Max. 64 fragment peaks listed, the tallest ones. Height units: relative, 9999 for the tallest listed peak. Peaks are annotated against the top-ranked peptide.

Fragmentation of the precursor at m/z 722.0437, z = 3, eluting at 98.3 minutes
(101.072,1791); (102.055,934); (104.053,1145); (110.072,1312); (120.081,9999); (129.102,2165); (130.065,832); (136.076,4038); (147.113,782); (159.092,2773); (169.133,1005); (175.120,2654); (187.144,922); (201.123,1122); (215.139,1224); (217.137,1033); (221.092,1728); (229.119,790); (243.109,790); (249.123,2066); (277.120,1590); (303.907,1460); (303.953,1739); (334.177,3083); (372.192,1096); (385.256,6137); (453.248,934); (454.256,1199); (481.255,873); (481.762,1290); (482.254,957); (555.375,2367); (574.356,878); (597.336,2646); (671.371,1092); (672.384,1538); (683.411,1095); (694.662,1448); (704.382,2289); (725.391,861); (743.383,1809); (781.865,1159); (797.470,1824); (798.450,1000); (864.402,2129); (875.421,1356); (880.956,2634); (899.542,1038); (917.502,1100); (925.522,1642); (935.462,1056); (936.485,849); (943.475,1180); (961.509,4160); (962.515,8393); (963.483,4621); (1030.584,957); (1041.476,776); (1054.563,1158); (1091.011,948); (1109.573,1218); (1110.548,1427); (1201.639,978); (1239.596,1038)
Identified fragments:
y1 +R	175.120
y3 +PL	385.256
y6 +QGL	683.411
y7 +N	797.470
y8 +Q	925.522
y9 +E	1054.563
y10 +F	1201.639
b2 +TL	215.139
b6	704.382
b7 +C[+57.0215]	864.402
b8 +V	963.483
b9 +F	1110.548
b10 +E	1239.596
a2	187.144
imm Q	101.072
imm E	102.055
imm F	120.081
Proposed sequence: TLRDAFC[+57.0215]VFEQNQGLPLR [probable, 90%]
Modified residues: carbamidomethylation on C7
Chemical formula: C95H150N28O28S
Precursor mass error: +9.1 ppm
Protein: Amine oxidase [copper-containing] 3 (Aoc3, O70423)
Protein positions: 424-441
Taxon: Mus musculus
Observed mass: 2163.109 Da
Stretches of unproven order: T1-L2, R3-F6, Q13-L15, P16-L17

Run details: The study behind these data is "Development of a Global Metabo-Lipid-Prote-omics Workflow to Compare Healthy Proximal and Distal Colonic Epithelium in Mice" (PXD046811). Biological source: Mus musculus. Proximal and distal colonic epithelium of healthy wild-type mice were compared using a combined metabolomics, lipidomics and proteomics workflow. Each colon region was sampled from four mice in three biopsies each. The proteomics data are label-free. Conditions of this sample: genotype: wild type; health: healthy. Cleaved with trypsin. The peptide ions were fragmented by HCD; the mass spectrometer was Q Exactive HF-X.